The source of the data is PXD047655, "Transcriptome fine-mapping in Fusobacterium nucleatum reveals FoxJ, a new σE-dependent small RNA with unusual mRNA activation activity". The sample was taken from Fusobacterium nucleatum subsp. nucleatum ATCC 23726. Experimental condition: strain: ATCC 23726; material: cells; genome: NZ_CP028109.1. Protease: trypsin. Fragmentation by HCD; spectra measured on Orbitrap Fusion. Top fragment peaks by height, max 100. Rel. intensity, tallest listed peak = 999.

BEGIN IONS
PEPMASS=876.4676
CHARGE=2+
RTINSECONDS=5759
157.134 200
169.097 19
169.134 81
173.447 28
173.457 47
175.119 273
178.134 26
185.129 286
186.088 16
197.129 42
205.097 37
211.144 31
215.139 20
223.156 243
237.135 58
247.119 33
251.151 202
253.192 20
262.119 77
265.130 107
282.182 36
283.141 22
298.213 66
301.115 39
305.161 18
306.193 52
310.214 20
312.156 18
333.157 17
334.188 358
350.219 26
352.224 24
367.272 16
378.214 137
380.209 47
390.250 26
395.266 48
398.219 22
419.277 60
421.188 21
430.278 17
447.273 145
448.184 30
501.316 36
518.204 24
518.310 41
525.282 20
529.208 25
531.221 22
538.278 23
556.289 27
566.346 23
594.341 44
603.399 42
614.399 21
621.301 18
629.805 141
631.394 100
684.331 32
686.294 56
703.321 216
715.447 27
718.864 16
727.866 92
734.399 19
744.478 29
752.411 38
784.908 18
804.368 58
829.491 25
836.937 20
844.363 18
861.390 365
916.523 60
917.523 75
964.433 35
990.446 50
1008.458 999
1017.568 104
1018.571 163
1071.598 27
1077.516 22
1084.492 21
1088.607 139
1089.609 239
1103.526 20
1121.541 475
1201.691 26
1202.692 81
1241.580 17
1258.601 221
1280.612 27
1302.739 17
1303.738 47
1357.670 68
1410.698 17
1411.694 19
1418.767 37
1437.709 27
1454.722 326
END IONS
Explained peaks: 157.13 [a2] | 169.10 [internal PA] | 169.13 [internal PV-CO] | 175.12 [y1] | 185.13 [b2] | 186.09 [internal AN] | 197.13 [internal PV] | 211.14 [internal IP] | 223.16 [internal HI-CO] | 237.14 [internal VH] | 251.15 [internal HI] | 283.14 [internal PAN] | 298.21 [b3] | 310.21 [internal IPV] | 334.19 [internal PVH] | 350.22 [internal VHI] | 367.27 [a4] | 395.27 [b4] | 398.22 [internal HIF] | 421.19 [y3] | 447.27 [internal IPVH] | 518.20 [y4-NH3] | 529.21 [internal PANMD] | 594.34 [internal PVHIF] | 603.40 [a6] | 629.81 [y11 2+] | 631.39 [b6] | 686.29 [y6-NH3] | 703.32 [y6] | 718.86 [y13-H2O 2+] | 727.87 [y13 2+] | 744.48 [b7] | 804.37 [y7] | 844.36 [y8-NH3] | 861.39 [y8] | 990.45 [y9-H2O] | 1008.46 [y9] | 1103.53 [y10-H2O] | 1121.54 [y10] | 1241.58 [y11-NH3] | 1258.60 [y11] | 1357.67 [y12] | 1437.71 [y13-NH3] | 1454.72 [y13]
Assignment: AIIPVHIFGTPANMDR
Probability: 99%
Modified residues: none
Molecular formula: C79H126N22O21S
Bond coverage: 11 of 15
Protein match: DegT/DnrJ/EryC1/StrS aminotransferase family protein (degT, D5RFH1)
Position in protein: 134-149
Species: Fusobacterium nucleatum
Order taken from the database: A1-I2, P11-N13, M14-D15
Another precursor seems to contribute: FGGADTLATSNTIAAAIR, charge 2, m/z 875.46; its peaks: 205.10 [b2] | 262.12 [b3] | 333.16 [b4] | 430.28 [y4] | 448.18 [b5] | 501.32 [y5] | 614.40 [y6] | 715.45 [y7] | 829.49 [y8] | 916.52 [y9] | 1017.57 [y10] | 1088.61 [y11] | 1201.69 [y12] | 1302.74 [y13]